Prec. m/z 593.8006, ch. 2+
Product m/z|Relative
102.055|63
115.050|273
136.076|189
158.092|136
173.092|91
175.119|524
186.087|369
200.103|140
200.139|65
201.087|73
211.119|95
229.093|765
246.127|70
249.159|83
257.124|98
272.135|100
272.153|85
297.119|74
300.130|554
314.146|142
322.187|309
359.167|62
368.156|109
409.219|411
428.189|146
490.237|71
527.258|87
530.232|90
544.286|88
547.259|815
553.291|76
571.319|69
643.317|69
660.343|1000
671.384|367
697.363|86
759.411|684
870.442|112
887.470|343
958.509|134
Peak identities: 175.119 y1 +R | 490.237 y4 +NNS | 547.259 y5 +G | 660.343 y6 +L | 759.411 y7 +V | 887.470 y8 +Q | 958.509 y9 +A | 115.050 b1 +[Carbamyl]-A | 229.093 b2 +N | 300.130 b3 +A | 428.189 b4 +Q | 527.258 b5 +V | 697.363 b7 +LG | 158.092 y1-NH3 | 359.167 y3-NH3 | 530.232 y5-NH3 | 643.317 y6-NH3 | 870.442 y8-NH3 | 272.135 a3 | 186.087 internal-NA | 200.103 internal-AQ | 314.146 internal-NAQ
Leading candidate: [Carbamyl]-ANAQVLGNNSR, probability 99%
Molecular formula: C46H79N19O18
Error: +1.3 ppm
Intensity explained: 74%
Bonds covered: 8 of 10

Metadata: The sample originates from Homo sapiens. SILAC-labelled resting and IL-2-stimulated (5 min) T lymphocytes were mixed, nuclei isolated, proteins digested, phosphopeptides enriched with TiO2 beads and fractionated; LC-MS/MS on a Q Exactive. Protease: trypsin. Spectra were acquired by HCD fragmentation.